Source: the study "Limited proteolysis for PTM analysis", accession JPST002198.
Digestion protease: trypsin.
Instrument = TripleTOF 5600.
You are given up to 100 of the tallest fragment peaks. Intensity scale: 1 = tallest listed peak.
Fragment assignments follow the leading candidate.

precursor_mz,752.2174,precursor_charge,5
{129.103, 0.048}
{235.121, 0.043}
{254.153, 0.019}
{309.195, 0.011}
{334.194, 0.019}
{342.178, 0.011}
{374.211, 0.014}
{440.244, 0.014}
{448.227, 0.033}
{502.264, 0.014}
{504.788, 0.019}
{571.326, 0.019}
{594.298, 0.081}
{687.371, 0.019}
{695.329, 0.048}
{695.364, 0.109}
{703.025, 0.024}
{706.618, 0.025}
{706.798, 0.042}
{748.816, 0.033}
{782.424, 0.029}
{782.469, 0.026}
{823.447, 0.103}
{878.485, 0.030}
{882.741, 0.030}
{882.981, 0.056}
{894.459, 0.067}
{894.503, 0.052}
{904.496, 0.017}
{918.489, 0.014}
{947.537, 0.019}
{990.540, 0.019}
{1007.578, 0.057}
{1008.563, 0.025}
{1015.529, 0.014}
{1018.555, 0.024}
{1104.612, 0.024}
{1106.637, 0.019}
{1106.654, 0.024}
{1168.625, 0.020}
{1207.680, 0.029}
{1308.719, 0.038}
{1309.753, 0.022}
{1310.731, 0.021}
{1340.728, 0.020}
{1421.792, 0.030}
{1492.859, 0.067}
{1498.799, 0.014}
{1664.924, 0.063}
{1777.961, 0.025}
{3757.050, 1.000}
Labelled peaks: y4 = 374.211 | y6 = 594.298 | y8 = 823.447 | y10 = 1007.578 | y11 = 1106.637 | y12 = 1207.680 | y13 = 1308.719 | y14 = 1421.792 | y15 = 1492.859 | y17 = 1664.924 | b11 = 1104.612 | b13 = 1340.728 | b17 = 1777.961 | b19++ = 990.540 | b23++ = 1168.625 | b3-H2O = 309.195 | parent-NH3^5 = 748.816 | parent = 3757.050 | internal PHVN = 448.227
Top candidate: TKPHVNVGTIGHVDHGKTTLTAAITTVLAKTYGGAAR
Estimated probability: 90%
Mods: none; Molecular formula: C165H274N50O50; Monoisotopic mass: 3756.0435 Da; Mass error: +1.9 ppm; Explained intensity: 64%; Cleavages seen: 14 of 36; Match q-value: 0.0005; Protein match: Elongation factor Tu (tufA, P0A6N3); Residues: 9-45; Protein's organism: Escherichia coli; Measured neutral mass: 3756.051 Da